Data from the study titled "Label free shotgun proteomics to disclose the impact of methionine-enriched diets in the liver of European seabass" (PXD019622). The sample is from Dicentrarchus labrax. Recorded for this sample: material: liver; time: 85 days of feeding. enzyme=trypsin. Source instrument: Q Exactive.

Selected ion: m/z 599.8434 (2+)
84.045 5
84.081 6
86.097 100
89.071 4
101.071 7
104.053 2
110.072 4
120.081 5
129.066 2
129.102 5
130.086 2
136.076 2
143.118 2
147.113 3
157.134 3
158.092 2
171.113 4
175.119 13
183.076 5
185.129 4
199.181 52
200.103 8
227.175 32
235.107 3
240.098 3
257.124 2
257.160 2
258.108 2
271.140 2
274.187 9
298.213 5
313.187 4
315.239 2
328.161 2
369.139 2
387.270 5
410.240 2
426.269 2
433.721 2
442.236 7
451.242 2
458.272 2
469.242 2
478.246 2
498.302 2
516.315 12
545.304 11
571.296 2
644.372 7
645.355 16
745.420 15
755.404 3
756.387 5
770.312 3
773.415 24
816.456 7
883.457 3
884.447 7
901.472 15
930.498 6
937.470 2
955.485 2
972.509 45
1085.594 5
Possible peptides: {"ILAQQEEIVR": "99%"}
Mods: none; Calculated monoisotopic mass: 1197.6717 Da; Precursor mass error: +0.4 ppm; Intensity explained: 78%; Bond coverage: 9 of 9; Protein match: B30.2/SPRY domain-containing protein (si:ch211-14a17.10, A0A8P4GA14); Protein's organism: Dicentrarchus labrax; Order not shown by the fragments: none
Fragment annotation: 86.097 [imm L/I]; 199.181 [a2]; 972.509 [y8]; 227.175 [b2]; 773.415 [y6]; 645.355 [y5]; 901.472 [y7]; 175.119 [y1]; 516.315 [y4]; 274.187 [y2]; 200.103 [int. AQ]; 442.236 [y7-H2O^2]; 884.447 [y7-NH3]; 101.071 [imm Q]; 298.213 [b3]; 84.045 [imm E-H2O]; 387.270 [y3]; 756.387 [y6-NH3]; 1085.594 [y9]; 185.129 [int. LA]; 313.187 [int. LAQ]; 240.098 [int. QE-H2O]; 755.404 [y6-H2O]; 157.134 [int. LA-CO]; 883.457 [y7-H2O]; 257.124 [int. QQ]; 426.269 [b4]; 451.242 [y7^2]; 955.485 [y8-NH3]; 158.092 [y1-NH3]; 478.246 [y8-NH3^2]; 257.160 [y2-NH3]; 328.161 [int. AQQ]; 498.302 [y4-H2O]; 258.108 [int. QE]